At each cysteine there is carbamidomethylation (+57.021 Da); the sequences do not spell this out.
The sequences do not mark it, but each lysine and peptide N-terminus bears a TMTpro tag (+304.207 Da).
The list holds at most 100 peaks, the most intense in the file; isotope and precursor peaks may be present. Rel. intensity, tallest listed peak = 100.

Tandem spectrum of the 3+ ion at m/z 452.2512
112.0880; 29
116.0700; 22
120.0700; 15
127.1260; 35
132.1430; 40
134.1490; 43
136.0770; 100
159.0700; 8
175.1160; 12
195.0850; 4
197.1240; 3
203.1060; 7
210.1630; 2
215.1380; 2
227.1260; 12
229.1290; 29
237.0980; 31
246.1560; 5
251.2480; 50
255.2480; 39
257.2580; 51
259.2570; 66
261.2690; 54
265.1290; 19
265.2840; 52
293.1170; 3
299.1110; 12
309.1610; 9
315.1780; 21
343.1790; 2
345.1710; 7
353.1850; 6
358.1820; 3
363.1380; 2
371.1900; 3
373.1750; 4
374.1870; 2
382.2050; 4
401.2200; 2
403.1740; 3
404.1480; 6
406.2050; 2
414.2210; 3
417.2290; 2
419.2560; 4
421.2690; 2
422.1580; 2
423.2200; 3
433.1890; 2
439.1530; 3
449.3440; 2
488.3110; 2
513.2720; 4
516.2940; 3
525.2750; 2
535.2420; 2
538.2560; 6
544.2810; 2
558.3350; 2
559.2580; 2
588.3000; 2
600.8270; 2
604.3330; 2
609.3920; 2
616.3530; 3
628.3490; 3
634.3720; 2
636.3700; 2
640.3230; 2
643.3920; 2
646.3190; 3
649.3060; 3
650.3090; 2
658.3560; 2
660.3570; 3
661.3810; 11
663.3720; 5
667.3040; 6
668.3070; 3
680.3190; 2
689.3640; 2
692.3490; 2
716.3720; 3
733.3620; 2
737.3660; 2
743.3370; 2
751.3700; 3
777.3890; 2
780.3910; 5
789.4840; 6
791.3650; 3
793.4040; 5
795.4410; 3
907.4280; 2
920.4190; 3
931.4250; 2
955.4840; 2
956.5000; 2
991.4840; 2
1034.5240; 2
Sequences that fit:
  NRLEYEAR 98%
Elemental formula: C52[13C]7H96N16[15N]2O18
Theoretical neutral mass: 1353.7326 Da
Explained intensity: 34%
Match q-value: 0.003
Stretches of unproven order: Y5-E6
Ions assigned: 175.1160 = y1, 246.1560 = y2, 538.2560 = y4, 667.3040 = y5, 780.3910 = y6, 419.2560 = b1, 229.1290 = y2-NH3, 649.3060 = y5-H2O, 558.3350 = b2-NH3, 422.1580 = internal-EYE, 535.2420 = internal-LEYE, 112.0880 = imm. R-NH3, 136.0770 = imm. Y, 127.1260 = tag reporter, 132.1430 = tag reporter, 134.1490 = tag reporter, 650.3090 = y5-H2O iso1, 668.3070 = y5 iso1

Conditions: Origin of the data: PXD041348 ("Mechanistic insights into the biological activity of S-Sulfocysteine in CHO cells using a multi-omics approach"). This one is from Cricetulus griseus. Conditions of this sample: run type: fraction series; strain: CHO-K1 GS; material: cells; extract: tryptic peptides, high pH reversed-phase fraction; fraction: fraction 2. The digesting enzyme was trypsin. Instrument of acquisition: timsTOF Pro.